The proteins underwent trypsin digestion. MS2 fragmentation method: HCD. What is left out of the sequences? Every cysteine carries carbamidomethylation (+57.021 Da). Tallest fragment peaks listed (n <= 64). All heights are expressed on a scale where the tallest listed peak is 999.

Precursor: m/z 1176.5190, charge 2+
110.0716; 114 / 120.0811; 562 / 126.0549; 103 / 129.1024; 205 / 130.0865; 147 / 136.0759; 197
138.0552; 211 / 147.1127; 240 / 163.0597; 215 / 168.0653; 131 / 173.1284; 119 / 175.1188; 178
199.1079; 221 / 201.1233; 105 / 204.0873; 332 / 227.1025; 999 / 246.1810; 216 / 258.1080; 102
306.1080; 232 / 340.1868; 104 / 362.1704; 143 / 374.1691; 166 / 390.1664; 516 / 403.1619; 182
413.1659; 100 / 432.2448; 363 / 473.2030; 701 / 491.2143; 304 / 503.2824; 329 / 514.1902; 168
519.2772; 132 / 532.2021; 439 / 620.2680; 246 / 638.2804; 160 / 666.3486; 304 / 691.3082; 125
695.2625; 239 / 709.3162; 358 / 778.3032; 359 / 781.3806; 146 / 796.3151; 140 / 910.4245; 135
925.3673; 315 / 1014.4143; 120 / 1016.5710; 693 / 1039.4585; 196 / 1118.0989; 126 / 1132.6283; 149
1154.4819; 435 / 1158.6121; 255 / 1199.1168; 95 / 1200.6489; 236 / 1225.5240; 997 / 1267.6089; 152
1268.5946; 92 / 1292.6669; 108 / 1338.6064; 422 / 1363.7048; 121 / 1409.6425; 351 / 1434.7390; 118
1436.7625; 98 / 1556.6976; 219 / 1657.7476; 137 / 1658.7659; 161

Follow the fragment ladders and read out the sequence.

The precursor at m/z 1176.5190, charge 2+, has a neutral mass of 2351.023 Da.

The y ions, taken from the C-terminus, build up from water plus a proton (19.018):
y1 147.1127: +128.0949 = K
y2 246.1810: +99.0683 = V
y? 432.2448: +186.0638 = a mass that would fit W, or A + D, or E + G
y? 503.2824: +71.0376 = A
y? 666.3486: +163.0662 = Y
y? 781.3806: +115.0320 = D
y? 910.4245: +129.0439 = E
y? 1039.4585: +129.0340 = E
y? 1154.4819: +115.0234 = D
y? 1225.5240: +71.0421 = A
y? 1338.6064: +113.0824 = L/I
y? 1409.6425: +71.0361 = A
y? 1556.6976: +147.0551 = F
y? 1657.7476: +101.0500 = T
From the end of the y ladder to the whole peptide (MH+): 694.28 = an unread stretch

b-ion series, N-terminus onward, starting at 1.007 (a proton):
b? 306.1080: +305.1007 = an unread stretch
b? 403.1619: +97.0539 = P
b? 532.2021: +129.0402 = E
b? 695.2625: +163.0604 = Y
b? 796.3151: +101.0526 = T
b? 1014.4143: +218.0992 = a mass that would fit A + F

These steps get as far as <gap 305.1007>PEYTFALADEEDYA<gap 186.0638>VK, leaving the gaps open. Leu and Ile weigh the same, so both are written L.

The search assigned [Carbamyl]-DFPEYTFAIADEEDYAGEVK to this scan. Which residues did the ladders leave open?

The gap of 305.1007 is [Carbamyl]-DF, calculated 305.101.
The gap of 186.0638 is GE, calculated 186.064.
Total: 2351.012 Da calculated, 2351.023 Da from the precursor.

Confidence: almost certain, 99%
Peak assignments: 227.1025 [internal-PE], 1225.5240 [y_11], 120.0811 [imm(F)], 390.1664 [internal-PEY], 532.2021 [b_4], 1154.4819 [y_10], 1338.6064 [y_12], 432.2448 [y_4], 778.3032 [b_6-H2O], 709.3162 [internal-PEYTFA], 1409.6425 [y_13], 503.2824 [y_5], 925.3673 [b_7-H2O], 491.2143 [internal-PEYT], 666.3486 [y_6], 147.1127 [y_1], 695.2625 [b_5], 306.1080 [b_2], 199.1079 [internal-PE-CO], 1556.6976 [y_14], 246.1810 [y_2], 129.1024 [y_1-H2O], 136.0759 [imm(Y)], 1039.4585 [y_9], 403.1619 [b_3], 514.1902 [b_4-H2O], 374.1691 [internal-FPE], 638.2804 [internal-PEYTF], 130.0865 [y_1-NH3], 781.3806 [y_7], 796.3151 [b_6], 1657.7476 [y_15], 910.4245 [y_8], 1014.4143 [b_8], 258.1080 [internal-AGE]